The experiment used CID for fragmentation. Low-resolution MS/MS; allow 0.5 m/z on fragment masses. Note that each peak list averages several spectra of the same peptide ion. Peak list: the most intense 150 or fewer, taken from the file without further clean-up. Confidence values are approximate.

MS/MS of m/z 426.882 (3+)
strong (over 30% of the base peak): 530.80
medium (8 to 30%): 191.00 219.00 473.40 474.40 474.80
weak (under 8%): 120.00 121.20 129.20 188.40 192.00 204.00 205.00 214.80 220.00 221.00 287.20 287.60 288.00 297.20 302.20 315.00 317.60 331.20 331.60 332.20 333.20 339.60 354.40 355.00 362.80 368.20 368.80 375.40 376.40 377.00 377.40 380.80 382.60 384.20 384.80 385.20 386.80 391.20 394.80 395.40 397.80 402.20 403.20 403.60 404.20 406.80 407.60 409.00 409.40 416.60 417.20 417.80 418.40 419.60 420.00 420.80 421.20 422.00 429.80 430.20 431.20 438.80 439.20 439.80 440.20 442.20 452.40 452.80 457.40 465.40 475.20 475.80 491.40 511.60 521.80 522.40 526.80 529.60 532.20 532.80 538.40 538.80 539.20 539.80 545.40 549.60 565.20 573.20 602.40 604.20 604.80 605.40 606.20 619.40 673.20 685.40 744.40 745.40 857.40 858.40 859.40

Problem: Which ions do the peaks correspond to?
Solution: imm F = 120.00, a2 = 191.00, y2 = 204.00, b2 = 219.00, b3 = 332.20, precursor-18^3+ = 421.20, y9-18^2+ = 429.80, y9^2+ = 438.80, y10^2+ or b5 = 474.40, y11^2+ = 530.80, b11^2+ = 538.40, y12^2+ = 604.20

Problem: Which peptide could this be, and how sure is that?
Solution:
1. AFLAAADKDGDGK, probability 0.99

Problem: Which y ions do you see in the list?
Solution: y2, y9, y11 and y12.

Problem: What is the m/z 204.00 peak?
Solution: m/z 204.00 is assigned as y2, that is, the last 2 residues (GK), charge 1+.

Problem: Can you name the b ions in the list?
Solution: b2, b3 and b11.